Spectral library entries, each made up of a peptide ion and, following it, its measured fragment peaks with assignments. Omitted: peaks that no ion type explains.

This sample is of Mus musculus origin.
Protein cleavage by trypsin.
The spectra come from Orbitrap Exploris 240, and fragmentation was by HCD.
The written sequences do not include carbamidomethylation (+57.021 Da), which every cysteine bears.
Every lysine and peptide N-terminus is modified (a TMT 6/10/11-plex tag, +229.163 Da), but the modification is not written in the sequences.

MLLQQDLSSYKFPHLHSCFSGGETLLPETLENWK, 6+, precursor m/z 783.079
110.071 0.108 <immonium H>
120.081 0.104 <immonium F>
136.075 0.053 <immonium Y>
159.091 0.458 <immonium W>
187.144 0.184 <int TL-CO>
199.107 0.257 <int PE-CO>
213.087 0.083 <int ET-H2O>
215.139 0.131 <int TL>
227.102 0.448 <int PE>
230.170 0.297 <intact tag>
231.097 0.054 <int ET>
243.133 0.049 <int LE>
244.092 0.101 <int QD>
273.167 0.071 <y2-NH3^2>
310.139 0.374 <int PET-H2O>
328.150 0.356 <int PET>
361.210 0.137 <b1>
376.275 1.000 <y1>
441.234 0.073 <int LPET>
474.294 0.369 <b2>
501.776 0.047 <y6-NH3^2>
562.354 0.613 <y2>
570.276 0.101 <int PETLE>
587.378 0.425 <b3>
614.330 0.062 <y8-H2O^2>
614.824 0.191 <y8-NH3^2>
623.337 0.173 <y8^2>
659.370 0.108 <y3-NH3>
676.397 0.609 <y3>
684.320 0.052 <int PETLEN>
715.436 0.238 <b4>
716.393 0.057 <b14^3>
787.433 0.062 <y4-H2O>
788.416 0.149 <y4-NH3>
799.776 0.083 <b16^3>
805.440 0.438 <y4>
828.786 0.051 <b17^3>
882.130 0.062 <b18^3>
883.499 0.160 <b11^2>
901.493 0.068 <y5-NH3>
918.524 0.122 <y5>
931.153 0.087 <b19^3>
957.033 0.232 <b12^2>
958.523 0.260 <b6>
960.161 0.059 <b20^3>
979.170 0.073 <b21^3>
998.178 0.158 <b22^3>
1002.546 0.061 <y6-NH3>
1019.573 0.128 <y6>
1041.192 0.389 <b23^3>
1074.090 0.171 <b14^2>
1074.874 0.246 <b24^3>
1112.568 0.118 <b25^3>
1130.629 0.117 <b15^2>
1199.161 0.050 <b16^2>
1199.662 0.088 <b16^2 iso1>
1228.644 0.071 <b9-NH3>
1245.671 0.134 <b9>
Conf.: confident, 99%

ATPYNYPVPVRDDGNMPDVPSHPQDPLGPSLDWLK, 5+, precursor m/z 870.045
110.071 0.354 <immonium H>
136.076 0.422 <immonium Y>
159.092 0.541 <immonium W>
230.169 0.318 <intact tag>
376.276 1.000 <y1>
402.254 0.109 <b2>
413.203 0.078 <int PSLD>
458.170 0.152 <int NMPD>
489.360 0.574 <y2>
662.288 0.073 <int PSHPQD>
675.439 0.232 <y3>
744.409 0.085 <b11^2>
776.415 0.175 <b5>
790.466 0.244 <y4>
859.439 0.104 <b13^2>
903.546 0.115 <y5>
939.475 0.095 <b6>
944.972 0.125 <b15^2>
945.473 0.183 <b15^2 iso1>
998.140 0.239 <b25^3>
1010.497 0.088 <b16^2>
1068.185 0.071 <b27^3>
1087.192 0.082 <b28^3>
1116.534 0.250 <b18^2>
1148.545 0.175 <b30^3>
1166.064 0.109 <b19^2>
1166.568 0.170 <b19^2 iso1>
1258.108 0.074 <b21^2>
1326.647 0.061 <b22^2>
Conf.: confident, 99%